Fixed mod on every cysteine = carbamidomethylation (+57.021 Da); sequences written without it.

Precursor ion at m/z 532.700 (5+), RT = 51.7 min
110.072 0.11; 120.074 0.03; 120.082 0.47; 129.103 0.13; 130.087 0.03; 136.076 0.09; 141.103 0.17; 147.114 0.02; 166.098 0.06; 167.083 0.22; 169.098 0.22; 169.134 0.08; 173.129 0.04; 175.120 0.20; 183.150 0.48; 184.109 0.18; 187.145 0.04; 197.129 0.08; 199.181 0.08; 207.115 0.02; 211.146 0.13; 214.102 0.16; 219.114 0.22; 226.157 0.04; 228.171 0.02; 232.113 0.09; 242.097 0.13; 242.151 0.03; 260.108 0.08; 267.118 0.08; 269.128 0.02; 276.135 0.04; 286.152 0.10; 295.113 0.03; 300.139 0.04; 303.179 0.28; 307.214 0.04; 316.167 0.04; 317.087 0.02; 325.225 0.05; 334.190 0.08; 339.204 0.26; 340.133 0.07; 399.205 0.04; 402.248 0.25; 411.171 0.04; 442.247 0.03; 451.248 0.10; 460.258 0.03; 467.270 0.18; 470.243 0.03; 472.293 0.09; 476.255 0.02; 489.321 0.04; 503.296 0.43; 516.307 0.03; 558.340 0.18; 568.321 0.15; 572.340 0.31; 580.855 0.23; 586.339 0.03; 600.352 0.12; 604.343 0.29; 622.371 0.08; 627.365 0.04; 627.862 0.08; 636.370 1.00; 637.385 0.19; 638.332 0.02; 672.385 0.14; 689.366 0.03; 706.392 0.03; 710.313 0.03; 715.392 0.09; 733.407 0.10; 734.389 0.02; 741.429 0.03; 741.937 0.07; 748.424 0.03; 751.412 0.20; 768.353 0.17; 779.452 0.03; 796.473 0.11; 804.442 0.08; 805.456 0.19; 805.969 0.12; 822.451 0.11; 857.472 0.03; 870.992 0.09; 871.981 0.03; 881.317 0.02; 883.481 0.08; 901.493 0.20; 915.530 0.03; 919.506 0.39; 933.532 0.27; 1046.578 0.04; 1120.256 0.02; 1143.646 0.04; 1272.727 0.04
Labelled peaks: 110.072 (imm H); 120.082 (imm F); 141.103 (internal PA-CO); 169.098 (internal PA); 169.134 (internal PV-CO); 175.120 (y1); 183.150 (internal PI-CO); 197.129 (internal PV); 211.146 (internal PI); 219.114 (internal AF); 226.157 (b2); 232.113 (internal QM-CO); 242.151 (internal IQ); 260.108 (internal QM); 276.135 (internal FQ); 286.152 (y2-NH3); 300.139 (internal MPA); 303.179 (y2); 307.214 (b3-H2O); 316.167 (internal PAF); 325.225 (b3); 334.190 (internal PVH); 339.204 (internal PIQ); 402.248 (y3); 451.248 (y8-H2O++); 460.258 (y8++); 467.270 (b8++); 470.243 (internal PIQM); 472.293 (b4); 503.296 (y4); 572.340 (b10++); 586.339 (y5-H2O); 600.352 (b5); 604.343 (y5); 627.365 (b11-H2O++); 627.862 (b11-NH3++); 636.370 (b11++); 638.332 (internal PIQMPA); 672.385 (internal PVHPIQ); 733.407 (y6-H2O); 734.389 (y6-NH3); 741.429 (b13++); 751.412 (y6); 779.452 (b7-NH3); 796.473 (b7); 804.442 (y7-H2O); 805.456 (b14++); 822.451 (y7); 870.992 (b15++); 901.493 (y8-H2O); 915.530 (b8-H2O); 919.506 (y8); 933.532 (b8)
Candidates, best first: {"KPVFQPVHPIQPIQMPAFTTVQR": 0.99}
Mods: none; Elemental formula: C124H195N33O30S; Calculated mass: 2658.4468 Da; Intensity explained: 71%; Backbone bonds with an ion: 18 of 22; Observed mass: 2658.464 Da; Stretches of unproven order: K1-P2, P6-V7, P9-I10, P12-I13

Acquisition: Organism(s): Homo sapiens. The sample was digested using trypsin. The peptide ions were fragmented by HCD.